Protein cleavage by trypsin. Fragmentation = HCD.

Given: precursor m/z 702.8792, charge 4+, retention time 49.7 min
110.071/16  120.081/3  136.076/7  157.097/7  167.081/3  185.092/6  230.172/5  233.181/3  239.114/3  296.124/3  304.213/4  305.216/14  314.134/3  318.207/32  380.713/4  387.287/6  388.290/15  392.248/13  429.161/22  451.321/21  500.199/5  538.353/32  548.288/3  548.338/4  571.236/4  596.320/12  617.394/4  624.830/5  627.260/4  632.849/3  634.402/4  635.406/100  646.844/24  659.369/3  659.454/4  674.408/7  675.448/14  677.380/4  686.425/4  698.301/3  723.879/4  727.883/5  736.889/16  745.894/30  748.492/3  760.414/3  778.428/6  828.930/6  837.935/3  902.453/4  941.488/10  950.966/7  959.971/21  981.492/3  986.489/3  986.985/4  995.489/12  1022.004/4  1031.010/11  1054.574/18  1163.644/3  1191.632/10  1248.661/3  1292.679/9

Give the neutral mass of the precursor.
2807.488 Da [(m/z − 1.00728) × 4].

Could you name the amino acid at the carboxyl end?
K (lysine).

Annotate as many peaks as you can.
451.321 = y1, 538.353 = y2, 635.406 = y3, 318.207 = y3^2, 748.492 = y4, 392.248 = b1, 677.380 = b4, 778.428 = b5, 941.488 = b6, 1054.574 = b7, 1191.632 = b8, 596.320 = b8^2, 1292.679 = b9, 646.844 = b9^2, 745.894 = b11^2, 837.935 = b13^2, 902.453 = b14^2, 959.971 = b15^2, 995.489 = b16^2, 1031.010 = b17^2, 617.394 = y3-18, 659.369 = b4-18, 760.414 = b5-18, 736.889 = b11-18^2, 828.930 = b13-18^2, 950.966 = b15-18^2, 986.489 = b16-18^2, 1022.004 = b17-18^2, 548.338 = a3, 1163.644 = a8, 157.097 = int(PS-28), 167.081 = int(PS-18), 185.092 = int(PS), 239.114 = int(HT), 296.124 = int(PSE-18), 314.134 = int(PSE), 429.161 = int(PSED), 500.199 = int(PSEDA), 571.236 = int(PSEDAA), 627.260 = int(PTPSED), 110.071 = imm(H), 136.076 = imm(Y), 305.216 = intact tag, 986.985 = b16-18^2+i

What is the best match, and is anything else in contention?
(tmtpro)-SPSTTYLHTPTPSEDAAIPSK(tmtpro)
Confidence: 0.99